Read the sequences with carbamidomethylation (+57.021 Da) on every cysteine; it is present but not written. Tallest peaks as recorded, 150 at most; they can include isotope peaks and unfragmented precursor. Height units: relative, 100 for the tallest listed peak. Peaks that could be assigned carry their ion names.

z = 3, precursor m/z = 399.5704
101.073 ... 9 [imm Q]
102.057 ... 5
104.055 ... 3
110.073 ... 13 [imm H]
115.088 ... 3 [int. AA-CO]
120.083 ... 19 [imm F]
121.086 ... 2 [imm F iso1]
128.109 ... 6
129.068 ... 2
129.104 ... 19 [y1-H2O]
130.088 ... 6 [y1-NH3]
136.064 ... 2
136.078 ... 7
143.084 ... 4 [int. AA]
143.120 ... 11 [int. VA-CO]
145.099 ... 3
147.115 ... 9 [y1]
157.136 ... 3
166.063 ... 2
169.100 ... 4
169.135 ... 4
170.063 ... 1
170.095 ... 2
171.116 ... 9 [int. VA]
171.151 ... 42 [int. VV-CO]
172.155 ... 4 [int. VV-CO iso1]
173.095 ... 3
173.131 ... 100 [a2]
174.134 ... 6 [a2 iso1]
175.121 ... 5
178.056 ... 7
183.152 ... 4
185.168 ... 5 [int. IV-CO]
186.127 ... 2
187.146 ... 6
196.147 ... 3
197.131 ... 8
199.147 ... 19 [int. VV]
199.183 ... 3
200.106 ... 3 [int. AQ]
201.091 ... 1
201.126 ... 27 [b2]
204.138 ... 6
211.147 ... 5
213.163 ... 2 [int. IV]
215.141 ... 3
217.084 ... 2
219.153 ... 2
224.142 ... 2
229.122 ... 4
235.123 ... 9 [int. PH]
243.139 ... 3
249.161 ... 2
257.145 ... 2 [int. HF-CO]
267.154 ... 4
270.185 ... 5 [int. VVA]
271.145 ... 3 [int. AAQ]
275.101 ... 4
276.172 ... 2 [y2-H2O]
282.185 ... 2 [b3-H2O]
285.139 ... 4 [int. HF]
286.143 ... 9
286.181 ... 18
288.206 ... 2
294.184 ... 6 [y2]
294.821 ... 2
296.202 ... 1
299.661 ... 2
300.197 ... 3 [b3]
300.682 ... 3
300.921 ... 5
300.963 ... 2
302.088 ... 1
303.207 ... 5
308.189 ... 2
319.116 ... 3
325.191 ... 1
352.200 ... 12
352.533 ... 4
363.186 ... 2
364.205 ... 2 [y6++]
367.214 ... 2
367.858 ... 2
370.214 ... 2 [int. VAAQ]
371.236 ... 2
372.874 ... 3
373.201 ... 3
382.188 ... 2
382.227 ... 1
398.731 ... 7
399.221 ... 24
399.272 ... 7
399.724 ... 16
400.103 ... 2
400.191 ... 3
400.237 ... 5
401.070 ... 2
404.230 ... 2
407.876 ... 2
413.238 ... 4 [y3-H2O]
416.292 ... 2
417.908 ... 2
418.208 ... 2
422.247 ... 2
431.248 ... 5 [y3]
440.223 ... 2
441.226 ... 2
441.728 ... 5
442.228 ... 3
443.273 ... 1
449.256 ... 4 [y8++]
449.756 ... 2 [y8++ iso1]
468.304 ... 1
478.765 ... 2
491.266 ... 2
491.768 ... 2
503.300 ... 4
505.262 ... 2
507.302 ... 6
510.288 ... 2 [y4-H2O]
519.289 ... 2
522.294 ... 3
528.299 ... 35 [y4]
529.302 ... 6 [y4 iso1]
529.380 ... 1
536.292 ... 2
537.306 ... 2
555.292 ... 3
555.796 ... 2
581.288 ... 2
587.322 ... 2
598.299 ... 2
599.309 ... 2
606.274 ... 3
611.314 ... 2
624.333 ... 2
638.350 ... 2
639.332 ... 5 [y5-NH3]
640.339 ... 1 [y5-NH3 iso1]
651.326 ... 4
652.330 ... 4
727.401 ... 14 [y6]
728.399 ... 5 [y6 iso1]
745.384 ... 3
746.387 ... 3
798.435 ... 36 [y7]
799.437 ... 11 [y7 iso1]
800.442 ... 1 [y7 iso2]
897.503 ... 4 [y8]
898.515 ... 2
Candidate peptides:
#1 SIVVAAQPHFK: 99%
Elemental formula: C56H89N15O14
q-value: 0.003
Observed mass: 1195.689 Da

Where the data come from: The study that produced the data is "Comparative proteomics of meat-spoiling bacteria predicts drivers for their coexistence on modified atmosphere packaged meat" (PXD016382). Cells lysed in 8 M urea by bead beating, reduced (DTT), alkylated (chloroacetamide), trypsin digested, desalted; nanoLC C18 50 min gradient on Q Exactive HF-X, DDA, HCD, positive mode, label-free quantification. Digestion protease: trypsin. Setup: Q Exactive HF-X, HCD.